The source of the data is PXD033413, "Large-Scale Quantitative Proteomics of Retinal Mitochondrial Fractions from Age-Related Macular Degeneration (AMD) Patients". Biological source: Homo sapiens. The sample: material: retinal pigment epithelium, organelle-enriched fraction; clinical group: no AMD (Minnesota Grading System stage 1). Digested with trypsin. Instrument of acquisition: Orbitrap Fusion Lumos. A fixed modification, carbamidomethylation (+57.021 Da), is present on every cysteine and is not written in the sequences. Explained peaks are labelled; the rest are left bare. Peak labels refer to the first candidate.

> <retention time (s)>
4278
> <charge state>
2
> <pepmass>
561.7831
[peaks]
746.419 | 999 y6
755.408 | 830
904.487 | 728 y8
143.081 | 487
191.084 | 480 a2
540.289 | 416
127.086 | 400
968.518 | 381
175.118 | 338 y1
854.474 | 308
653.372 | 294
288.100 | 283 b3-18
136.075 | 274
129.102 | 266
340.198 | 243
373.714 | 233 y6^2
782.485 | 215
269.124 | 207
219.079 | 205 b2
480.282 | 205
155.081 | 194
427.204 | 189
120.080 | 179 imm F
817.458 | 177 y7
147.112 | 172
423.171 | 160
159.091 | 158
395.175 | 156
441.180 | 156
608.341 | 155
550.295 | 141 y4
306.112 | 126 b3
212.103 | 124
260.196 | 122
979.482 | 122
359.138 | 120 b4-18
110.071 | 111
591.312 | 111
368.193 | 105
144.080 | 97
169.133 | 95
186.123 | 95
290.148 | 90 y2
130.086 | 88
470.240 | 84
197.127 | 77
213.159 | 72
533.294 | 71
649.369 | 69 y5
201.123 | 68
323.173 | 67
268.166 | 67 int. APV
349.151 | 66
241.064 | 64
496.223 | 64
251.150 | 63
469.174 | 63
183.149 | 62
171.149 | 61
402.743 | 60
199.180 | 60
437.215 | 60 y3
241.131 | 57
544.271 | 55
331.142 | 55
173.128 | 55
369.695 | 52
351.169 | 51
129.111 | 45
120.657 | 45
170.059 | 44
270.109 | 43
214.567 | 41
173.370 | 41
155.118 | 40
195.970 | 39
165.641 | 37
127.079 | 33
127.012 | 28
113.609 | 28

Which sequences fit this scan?
SMSAPVIFDR, probability 0.99
Further peaks fit a co-eluting peptide: GPNVFQGYLK/2 at m/z 561.80, with 147.112 -> y1; 155.081 -> b2; 260.196 -> y2; 269.124 -> b3; 368.193 -> b4; 480.282 -> y4; 608.341 -> y5; 755.408 -> y6; 854.474 -> y7; 968.518 -> y8